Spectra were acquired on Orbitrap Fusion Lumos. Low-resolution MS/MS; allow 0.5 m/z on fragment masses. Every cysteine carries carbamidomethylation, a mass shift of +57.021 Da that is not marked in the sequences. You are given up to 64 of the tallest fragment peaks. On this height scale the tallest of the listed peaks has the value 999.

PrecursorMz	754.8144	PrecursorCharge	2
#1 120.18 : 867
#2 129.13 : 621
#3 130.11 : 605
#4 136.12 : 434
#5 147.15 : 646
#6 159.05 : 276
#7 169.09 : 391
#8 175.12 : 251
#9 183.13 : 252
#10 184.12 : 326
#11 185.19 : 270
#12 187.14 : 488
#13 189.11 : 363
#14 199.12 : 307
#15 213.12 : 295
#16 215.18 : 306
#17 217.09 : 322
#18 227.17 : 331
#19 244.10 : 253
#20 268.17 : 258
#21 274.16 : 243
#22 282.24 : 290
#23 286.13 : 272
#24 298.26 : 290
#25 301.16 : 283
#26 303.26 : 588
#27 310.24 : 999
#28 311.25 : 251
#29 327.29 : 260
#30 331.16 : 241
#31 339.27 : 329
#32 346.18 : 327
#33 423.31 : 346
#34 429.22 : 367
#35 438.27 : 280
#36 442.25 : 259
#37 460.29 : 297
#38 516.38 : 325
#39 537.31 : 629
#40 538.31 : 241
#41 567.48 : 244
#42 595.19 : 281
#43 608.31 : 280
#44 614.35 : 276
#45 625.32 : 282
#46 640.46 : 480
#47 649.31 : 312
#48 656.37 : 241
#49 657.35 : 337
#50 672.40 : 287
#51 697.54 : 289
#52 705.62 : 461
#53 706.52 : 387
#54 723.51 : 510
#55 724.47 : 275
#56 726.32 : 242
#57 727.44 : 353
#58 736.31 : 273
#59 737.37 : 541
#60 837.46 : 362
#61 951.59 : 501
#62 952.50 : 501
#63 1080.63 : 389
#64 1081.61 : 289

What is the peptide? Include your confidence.
GGS[+79.9663]FENNWNIYK, 99%

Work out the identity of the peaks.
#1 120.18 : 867 immonium F
#2 129.13 : 621 y1-H2O
#3 130.11 : 605 none
#4 136.12 : 434 immonium Y
#5 147.15 : 646 y1
#6 159.05 : 276 immonium W
#7 169.09 : 391 none
#8 175.12 : 251 none
#9 183.13 : 252 none
#10 184.12 : 326 b3-H3PO4
#11 185.19 : 270 none
#12 187.14 : 488 none
#13 189.11 : 363 none
#14 199.12 : 307 none
#15 213.12 : 295 none
#16 215.18 : 306 none
#17 217.09 : 322 none
#18 227.17 : 331 none
#19 244.10 : 253 none
#20 268.17 : 258 none
#21 274.16 : 243 none
#22 282.24 : 290 b3
#23 286.13 : 272 none
#24 298.26 : 290 none
#25 301.16 : 283 none
#26 303.26 : 588 none
#27 310.24 : 999 y2
#28 311.25 : 251 none
#29 327.29 : 260 none
#30 331.16 : 241 b4-H3PO4
#31 339.27 : 329 none
#32 346.18 : 327 none
#33 423.31 : 346 y3
#34 429.22 : 367 b4
#35 438.27 : 280 none
#36 442.25 : 259 none
#37 460.29 : 297 b5-H3PO4
#38 516.38 : 325 none
#39 537.31 : 629 y4
#40 538.31 : 241 y4 isotope
#41 567.48 : 244 none
#42 595.19 : 281 none
#43 608.31 : 280 none
#44 614.35 : 276 y9++
#45 625.32 : 282 none
#46 640.46 : 480 none
#47 649.31 : 312 none
#48 656.37 : 241 none
#49 657.35 : 337 none
#50 672.40 : 287 b6
#51 697.54 : 289 none
#52 705.62 : 461 precursor-H3PO4++
#53 706.52 : 387 none
#54 723.51 : 510 y5
#55 724.47 : 275 y5 isotope
#56 726.32 : 242 y11++
#57 727.44 : 353 none
#58 736.31 : 273 none
#59 737.37 : 541 none
#60 837.46 : 362 y6
#61 951.59 : 501 y7
#62 952.50 : 501 none
#63 1080.63 : 389 y8
#64 1081.61 : 289 y8 isotope

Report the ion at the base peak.
m/z 310.24 is y2: the last 2 residues (YK), charge 1+.

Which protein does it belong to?
ATP-dependent 6-phosphofructokinase, liver type (PFKL, P17858), residues 375 to 386.